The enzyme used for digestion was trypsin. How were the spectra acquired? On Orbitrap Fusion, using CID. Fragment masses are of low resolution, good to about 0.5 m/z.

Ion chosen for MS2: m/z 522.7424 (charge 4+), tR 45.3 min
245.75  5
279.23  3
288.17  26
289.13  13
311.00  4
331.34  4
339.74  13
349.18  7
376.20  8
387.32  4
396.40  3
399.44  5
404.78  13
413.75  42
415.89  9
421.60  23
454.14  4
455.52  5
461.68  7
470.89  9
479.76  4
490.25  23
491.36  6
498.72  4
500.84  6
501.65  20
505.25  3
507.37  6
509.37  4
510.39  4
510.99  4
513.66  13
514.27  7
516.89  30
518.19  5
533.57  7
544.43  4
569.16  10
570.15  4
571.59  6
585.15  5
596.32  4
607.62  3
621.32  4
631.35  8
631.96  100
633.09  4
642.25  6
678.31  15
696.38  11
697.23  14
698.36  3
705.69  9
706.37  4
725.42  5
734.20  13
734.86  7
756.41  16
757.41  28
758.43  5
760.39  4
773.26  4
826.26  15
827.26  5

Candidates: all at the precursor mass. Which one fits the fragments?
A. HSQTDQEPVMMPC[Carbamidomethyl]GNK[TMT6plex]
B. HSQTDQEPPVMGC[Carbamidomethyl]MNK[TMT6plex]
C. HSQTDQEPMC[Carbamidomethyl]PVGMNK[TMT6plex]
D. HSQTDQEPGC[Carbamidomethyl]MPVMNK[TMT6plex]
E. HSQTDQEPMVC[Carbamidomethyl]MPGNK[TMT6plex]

C, i.e. HSQTDQEPMC[Carbamidomethyl]PVGMNK[TMT6plex]. Series b and y, matched ions: 13 for A, 16 for B, 20 for C, 15 for D and 13 for E.

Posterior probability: 0.99
Marked peaks:
339.74  y4++
376.20  y1
413.75  b7++
454.14  b4
490.25  y2
491.36  y2 isotope
569.16  b5
570.15  b5 isotope
607.62  b10++
621.32  y3
631.96  y9++
678.31  y4
696.38  y10++
697.23  b6
698.36  b6 isotope
705.69  b12++
734.20  b13++
826.26  b7
827.26  b7 isotope